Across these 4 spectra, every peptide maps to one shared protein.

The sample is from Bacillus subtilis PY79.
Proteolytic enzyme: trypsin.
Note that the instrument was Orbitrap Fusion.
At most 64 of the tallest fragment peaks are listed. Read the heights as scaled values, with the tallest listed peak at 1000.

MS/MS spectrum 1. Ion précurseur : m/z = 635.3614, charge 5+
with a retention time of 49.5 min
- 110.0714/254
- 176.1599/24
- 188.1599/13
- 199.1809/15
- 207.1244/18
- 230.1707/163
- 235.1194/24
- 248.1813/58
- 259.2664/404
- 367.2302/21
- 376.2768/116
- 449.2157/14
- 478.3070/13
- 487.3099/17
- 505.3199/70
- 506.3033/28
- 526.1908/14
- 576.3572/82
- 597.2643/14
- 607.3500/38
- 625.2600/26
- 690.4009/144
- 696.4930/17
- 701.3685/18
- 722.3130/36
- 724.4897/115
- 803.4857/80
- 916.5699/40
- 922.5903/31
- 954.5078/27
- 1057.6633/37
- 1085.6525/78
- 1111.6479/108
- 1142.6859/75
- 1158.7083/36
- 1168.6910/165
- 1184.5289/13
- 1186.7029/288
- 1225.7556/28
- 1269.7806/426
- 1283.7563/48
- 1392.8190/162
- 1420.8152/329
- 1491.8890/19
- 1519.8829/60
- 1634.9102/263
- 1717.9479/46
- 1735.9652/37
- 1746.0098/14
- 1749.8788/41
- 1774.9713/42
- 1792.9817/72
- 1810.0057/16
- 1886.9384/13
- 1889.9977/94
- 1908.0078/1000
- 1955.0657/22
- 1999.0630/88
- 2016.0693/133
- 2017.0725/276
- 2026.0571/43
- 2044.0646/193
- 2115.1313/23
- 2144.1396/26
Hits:
#1 [TMT6plex]-HK[TMT6plex]PTYTPHVDTGDHVIIINAEK[TMT6plex] (99%)
Ion assignments:
- 1908.0078: b13
- 1420.8152: b8
- 1186.7029: b6
- 1634.9102: b10
- 110.0714: imm. H
- 1168.6910: b6-18
- 230.1707: whole tag
- 1392.8190: a8
- 690.4009: y4
- 376.2768: y1
- 724.4897: b2
- 576.3572: y3
- 803.4857: y5
- 1085.6525: b5
- 1792.9817: b12
- 505.3199: y2
- 1519.8829: b9
- 1283.7563: b7
- 1717.9479: b11-18
- 1774.9713: b12-18
- 916.5699: y6
- 1057.6633: a5
- 1735.9652: b11
- 1158.7083: a6
- 922.5903: b4
- 954.5078: b13^2+
- 2144.1396: b15
- 235.1194: internal PH
- 367.2302: b1
- 1491.8890: a9
- 207.1244: internal PH-28
- 487.3099: y2-18
- 696.4930: a2
- 449.2157: internal PHVD

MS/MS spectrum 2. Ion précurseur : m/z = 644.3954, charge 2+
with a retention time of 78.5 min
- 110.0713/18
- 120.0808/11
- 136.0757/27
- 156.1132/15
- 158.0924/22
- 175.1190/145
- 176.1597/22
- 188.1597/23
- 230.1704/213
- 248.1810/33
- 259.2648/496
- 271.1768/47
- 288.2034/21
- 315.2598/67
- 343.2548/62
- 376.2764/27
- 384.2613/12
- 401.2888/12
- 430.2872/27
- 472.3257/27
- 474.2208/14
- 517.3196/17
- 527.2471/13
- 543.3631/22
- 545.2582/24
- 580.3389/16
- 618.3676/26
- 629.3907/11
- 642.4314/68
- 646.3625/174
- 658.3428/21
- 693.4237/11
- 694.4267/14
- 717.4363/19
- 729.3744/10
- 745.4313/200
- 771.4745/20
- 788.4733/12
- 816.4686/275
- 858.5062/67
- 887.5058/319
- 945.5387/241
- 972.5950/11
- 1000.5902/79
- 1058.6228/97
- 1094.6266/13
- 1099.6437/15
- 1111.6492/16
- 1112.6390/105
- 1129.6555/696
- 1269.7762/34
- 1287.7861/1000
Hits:
#1 [TMT6plex]-LSSEVAAILR (99%)
Ion assignments:
- 1287.7861: prec
- 887.5058: b7
- 816.4686: b6
- 945.5387: y9
- 230.1704: whole tag
- 745.4313: b5
- 646.3625: b4
- 175.1190: y1
- 1000.5902: b8
- 642.4314: y6
- 315.2598: a1
- 858.5062: y8
- 343.2548: b1
- 271.1768: y2-17
- 430.2872: b2
- 472.3257: y4
- 618.3676: a4
- 158.0924: y1-17
- 543.3631: y5
- 288.2034: y2
- 771.4745: y7
- 717.4363: a5
- 517.3196: b3
- 788.4733: a6
- 384.2613: y3-17
- 401.2888: y3
- 972.5950: a8

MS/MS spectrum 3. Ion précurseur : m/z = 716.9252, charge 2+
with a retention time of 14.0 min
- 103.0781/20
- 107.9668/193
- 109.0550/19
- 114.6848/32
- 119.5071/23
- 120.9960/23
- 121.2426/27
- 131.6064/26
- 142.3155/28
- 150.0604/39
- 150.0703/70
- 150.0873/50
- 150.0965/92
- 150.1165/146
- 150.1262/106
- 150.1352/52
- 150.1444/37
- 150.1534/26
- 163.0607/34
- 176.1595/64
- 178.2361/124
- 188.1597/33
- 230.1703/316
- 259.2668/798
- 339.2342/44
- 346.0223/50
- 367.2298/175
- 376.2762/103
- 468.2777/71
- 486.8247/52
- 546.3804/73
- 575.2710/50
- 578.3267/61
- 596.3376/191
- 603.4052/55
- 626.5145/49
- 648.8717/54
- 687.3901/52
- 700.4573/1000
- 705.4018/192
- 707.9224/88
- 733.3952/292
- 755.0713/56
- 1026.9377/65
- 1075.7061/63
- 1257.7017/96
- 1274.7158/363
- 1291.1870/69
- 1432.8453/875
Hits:
#1 [TMT6plex]-HTQHPGGLK[TMT6plex] (99%)
Ion assignments:
- 700.4573: y5
- 1432.8453: prec
- 230.1703: whole tag
- 733.3952: b4
- 705.4018: a4
- 596.3376: b3
- 367.2298: b1
- 376.2762: y1
- 707.9224: prec-18^2+
- 546.3804: y3
- 468.2777: b2
- 578.3267: b3-18
- 603.4052: y4
- 339.2342: a1

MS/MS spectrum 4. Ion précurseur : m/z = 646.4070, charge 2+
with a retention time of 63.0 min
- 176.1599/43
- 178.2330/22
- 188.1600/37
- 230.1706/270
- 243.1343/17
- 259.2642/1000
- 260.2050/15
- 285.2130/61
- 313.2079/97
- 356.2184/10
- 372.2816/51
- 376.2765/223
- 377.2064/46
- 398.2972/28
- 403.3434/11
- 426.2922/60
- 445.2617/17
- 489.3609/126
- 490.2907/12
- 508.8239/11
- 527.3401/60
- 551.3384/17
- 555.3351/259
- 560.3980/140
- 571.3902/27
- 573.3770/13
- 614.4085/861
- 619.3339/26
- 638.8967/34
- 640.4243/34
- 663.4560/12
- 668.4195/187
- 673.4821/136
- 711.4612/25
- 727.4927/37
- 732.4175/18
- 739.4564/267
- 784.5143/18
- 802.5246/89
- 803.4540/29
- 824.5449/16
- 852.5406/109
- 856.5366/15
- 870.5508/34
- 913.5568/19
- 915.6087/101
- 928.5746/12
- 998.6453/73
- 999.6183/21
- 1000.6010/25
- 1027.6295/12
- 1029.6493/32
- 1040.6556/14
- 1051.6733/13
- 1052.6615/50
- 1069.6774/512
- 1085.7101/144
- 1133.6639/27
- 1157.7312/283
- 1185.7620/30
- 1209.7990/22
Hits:
#1 [TMT6plex]-M[Oxidation]LELAIK[TMT6plex] (99%)
Ion assignments:
- 614.4085: prec-64^2+
- 230.1706: whole tag
- 739.4564: b5-64
- 555.3351: b3-64
- 376.2765: y1
- 668.4195: b4-64
- 560.3980: y3
- 673.4821: y4
- 489.3609: y2
- 852.5406: b6-64
- 915.6087: y6
- 802.5246: y5
- 426.2922: b2-64
- 377.2064: b1
- 803.4540: b5
- 619.3339: b3
- 732.4175: b4
- 784.5143: y5-18
- 490.2907: b2

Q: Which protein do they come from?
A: Large ribosomal subunit protein uL13 (rplM, P70974).

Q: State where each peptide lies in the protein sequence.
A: LSSEVAAILR (29-38), HKPTYTPHVDTGDHVIIINAEK (41-62), HTQHPGGLK (78-86), MLELAIK (101-107).

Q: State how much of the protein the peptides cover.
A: Coverage by residue: 48 of 145 (33%).